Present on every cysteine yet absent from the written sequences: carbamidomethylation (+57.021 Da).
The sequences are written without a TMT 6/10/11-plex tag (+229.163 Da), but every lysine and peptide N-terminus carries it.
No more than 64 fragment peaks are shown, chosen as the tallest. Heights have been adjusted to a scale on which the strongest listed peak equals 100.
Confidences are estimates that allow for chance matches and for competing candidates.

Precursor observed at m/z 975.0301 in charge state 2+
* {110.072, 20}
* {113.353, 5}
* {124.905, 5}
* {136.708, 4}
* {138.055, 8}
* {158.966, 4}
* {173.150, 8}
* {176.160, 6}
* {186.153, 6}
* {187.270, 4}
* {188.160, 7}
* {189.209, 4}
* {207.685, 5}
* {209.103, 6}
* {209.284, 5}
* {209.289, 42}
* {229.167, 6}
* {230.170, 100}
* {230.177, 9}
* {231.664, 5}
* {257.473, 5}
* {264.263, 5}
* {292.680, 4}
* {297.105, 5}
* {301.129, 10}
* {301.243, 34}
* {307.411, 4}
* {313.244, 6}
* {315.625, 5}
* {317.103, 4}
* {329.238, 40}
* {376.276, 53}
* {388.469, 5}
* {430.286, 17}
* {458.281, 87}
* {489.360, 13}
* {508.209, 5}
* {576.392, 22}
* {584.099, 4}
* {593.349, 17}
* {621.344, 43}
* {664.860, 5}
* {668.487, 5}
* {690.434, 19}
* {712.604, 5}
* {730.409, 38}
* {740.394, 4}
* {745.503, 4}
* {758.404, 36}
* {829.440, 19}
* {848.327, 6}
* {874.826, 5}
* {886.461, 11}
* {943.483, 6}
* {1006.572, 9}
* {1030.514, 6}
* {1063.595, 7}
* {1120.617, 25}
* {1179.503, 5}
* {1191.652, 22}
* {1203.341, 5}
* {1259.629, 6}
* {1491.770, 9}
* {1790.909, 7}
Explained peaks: 376.276 y(1) +K; 489.360 y(2) +I; 576.392 y(3) +S; 690.434 y(4) +N; 1006.572 y(7) +STQ; 1063.595 y(8) +G; 1120.617 y(9) +G; 1191.652 y(10) +A; 664.860 y(11)++ +H; 1491.770 y(12) +Y; 329.238 b(1) +V; 458.281 b(2) +E; 621.344 b(3) +Y; 758.404 b(4) +H; 829.440 b(5) +A; 886.461 b(6) +G; 943.483 b(7) +G; 1030.514 b(8) +S; 1259.629 b(10) +TQ; 740.394 b(4)-H2O; 301.243 a(1); 430.286 a(2); 593.349 a(3); 730.409 a(4); 209.103 int HA; 301.129 int YH; 110.072 imm. H; 230.170 cleaved tag
Best candidate: VEYHAGGSTQNSIK, 99%
Modifications: only the fixed ones
Explained intensity: 75%
Bond coverage: 12 of 13
Species: Homo sapiens
Neutral mass: 1948.046 Da
Residues whose order the peaks leave open: T9-Q10

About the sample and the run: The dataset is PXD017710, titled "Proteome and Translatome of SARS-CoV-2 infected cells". Sampled organism(s): Homo sapiens. Sample conditions: run type: fraction series; material: cells; fraction: 7. The peptides result from digestion with trypsin. Fragmentation: HCD; instrument: Q Exactive HF.